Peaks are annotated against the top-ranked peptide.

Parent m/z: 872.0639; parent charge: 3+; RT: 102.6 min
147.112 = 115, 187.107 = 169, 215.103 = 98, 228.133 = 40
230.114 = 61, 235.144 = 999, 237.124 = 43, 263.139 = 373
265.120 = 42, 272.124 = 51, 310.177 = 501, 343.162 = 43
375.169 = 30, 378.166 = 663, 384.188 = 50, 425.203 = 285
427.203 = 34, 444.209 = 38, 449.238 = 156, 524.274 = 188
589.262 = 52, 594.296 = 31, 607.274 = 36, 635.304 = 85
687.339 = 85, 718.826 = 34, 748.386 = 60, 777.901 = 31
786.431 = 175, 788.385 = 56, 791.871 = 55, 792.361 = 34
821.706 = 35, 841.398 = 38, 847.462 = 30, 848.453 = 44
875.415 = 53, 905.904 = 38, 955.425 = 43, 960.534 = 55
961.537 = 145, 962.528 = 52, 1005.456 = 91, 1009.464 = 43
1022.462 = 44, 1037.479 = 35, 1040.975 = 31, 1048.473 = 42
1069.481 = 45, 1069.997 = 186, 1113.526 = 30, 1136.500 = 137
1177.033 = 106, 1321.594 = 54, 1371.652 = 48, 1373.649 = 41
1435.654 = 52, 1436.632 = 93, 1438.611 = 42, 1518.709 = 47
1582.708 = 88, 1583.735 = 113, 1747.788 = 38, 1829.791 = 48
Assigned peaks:
- a2, 235.14
- b3, 378.17
- y2, 310.18
- b2, 263.14
- y3, 425.20
- y4, 524.27
- internal VD-CO, 187.11
- y9, 1136.50
- y1, 147.11
- internal VD, 215.10
- y15 2+, 1005.46
- y12, 1582.71
- y5, 687.34
- internal GAT, 230.11
- y6, 788.39
- y12 2+, 791.87
- y10, 1321.59
- y7, 875.42
- y11, 1435.65
- internal DVG, 272.12
- y11-CH4SO, 1371.65
- y17 2+, 1069.48
- y8, 1022.46
- b16-H2O 2+, 955.43
- internal TY-CO, 237.12
- internal DVGA, 343.16
- internal TY, 265.12
- internal VGA, 228.13
- y17-CH4SO 2+, 1037.48
- y16 2+, 1040.98
Peptide: YVDVGATYYFNK[Carbamidomethyl]NM[Oxidation]STYVDYK
P(correct): 90%
Formula: C120H168N26O38S
Matched intensity: 68%
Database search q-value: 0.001
From protein: Outer membrane porin C (ompC, Q8XE41)
Organism: Escherichia coli
Stretches of unproven order: Y1-V2, T7-Y9

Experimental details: Sample details: organism: Bdellovibrio bacteriovorus; material: cells; extract: whole cell extract; method: Q Exactive, HCD, 120 min gradient. Digest: trypsin. The peptide ions were fragmented by HCD.